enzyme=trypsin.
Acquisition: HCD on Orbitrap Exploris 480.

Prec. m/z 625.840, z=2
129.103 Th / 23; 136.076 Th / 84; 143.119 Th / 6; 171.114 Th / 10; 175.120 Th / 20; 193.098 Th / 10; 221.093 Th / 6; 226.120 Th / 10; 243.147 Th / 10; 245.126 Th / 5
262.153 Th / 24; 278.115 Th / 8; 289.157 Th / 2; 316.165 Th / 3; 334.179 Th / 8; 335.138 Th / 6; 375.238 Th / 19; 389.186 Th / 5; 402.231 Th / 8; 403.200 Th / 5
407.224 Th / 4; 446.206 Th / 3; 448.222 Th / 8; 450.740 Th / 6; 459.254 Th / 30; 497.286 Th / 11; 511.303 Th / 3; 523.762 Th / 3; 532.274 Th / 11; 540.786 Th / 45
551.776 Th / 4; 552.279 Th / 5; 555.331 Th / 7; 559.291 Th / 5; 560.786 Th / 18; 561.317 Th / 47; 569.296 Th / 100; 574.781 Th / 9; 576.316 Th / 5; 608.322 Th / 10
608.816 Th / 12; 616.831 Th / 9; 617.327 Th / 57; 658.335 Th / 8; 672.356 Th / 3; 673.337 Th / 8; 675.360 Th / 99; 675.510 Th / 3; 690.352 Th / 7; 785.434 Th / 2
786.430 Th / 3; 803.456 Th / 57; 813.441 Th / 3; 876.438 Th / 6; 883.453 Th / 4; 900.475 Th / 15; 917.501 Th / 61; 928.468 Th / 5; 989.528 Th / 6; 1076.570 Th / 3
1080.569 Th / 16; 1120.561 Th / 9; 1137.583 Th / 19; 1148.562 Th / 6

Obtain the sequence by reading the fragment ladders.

Neutral precursor mass: 1249.665 Da, from m/z 625.840 at charge 2+.

Beginning at water plus a proton (19.018), read the y ions from the C-terminus:
y1 175.120: +156.102 = R
y2 262.153: +87.033 = S
y3 375.238: +113.085 = L/I
y4 561.317: +186.079 = W
y5 675.360: +114.043 = N
y6 803.456: +128.096 = K
y7 917.501: +114.045 = N
y8 1080.569: +163.068 = Y
y9 1137.583: +57.014 = G
End of the y ladder to MH+: 113.09 = L/I

Reading the b ions from the N-terminus, with a proton (1.007) as the start:
b2 171.114: +170.107 = a gap that fits A + V, or G + L/I (order open)
b3 334.179: +163.065 = Y
b4 448.222: +114.043 = N
b5 576.316: +128.094 = K
b7 876.438: +300.122 = a gap that fits H + Y, or N + W (order open)
b8 989.528: +113.090 = L/I
The last b ion falls 243.13 short of MH+ minus water, which corresponds to a gap that fits D + K, or R + S (order open)

The peptide LGYNKNWLSR is the match, with a theoretical mass of 1249.657 Da. These steps cannot tell L from I.

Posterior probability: 99%
Explained peaks: 136.076 [imm Y], 143.119 [a2], 171.114 [b2], 175.120 [y1], 193.098 [int. GY-CO], 221.093 [int. GY], 243.147 [int. NK], 245.126 [y2-NH3], 262.153 [y2], 278.115 [int. YN], 316.165 [b3-H2O], 334.179 [b3], 335.138 [int. GYN], 375.238 [y3], 402.231 [y6++], 448.222 [b4], 450.740 [y7-NH3++], 459.254 [y7++], 532.274 [y8-NH3++], 540.786 [y8++], 559.291 [b5-NH3], 560.786 [y9-NH3++], 561.317 [y4], 569.296 [y9++], 576.316 [b5], 616.831 [parent-H2O++], 617.327 [parent-NH3++], 658.335 [y5-NH3], 672.356 [b6-H2O], 673.337 [b6-NH3], 675.360 [y5], 786.430 [y6-NH3], 803.456 [y6], 876.438 [b7], 900.475 [y7-NH3], 917.501 [y7], 989.528 [b8], 1080.569 [y8], 1120.561 [y9-NH3], 1137.583 [y9]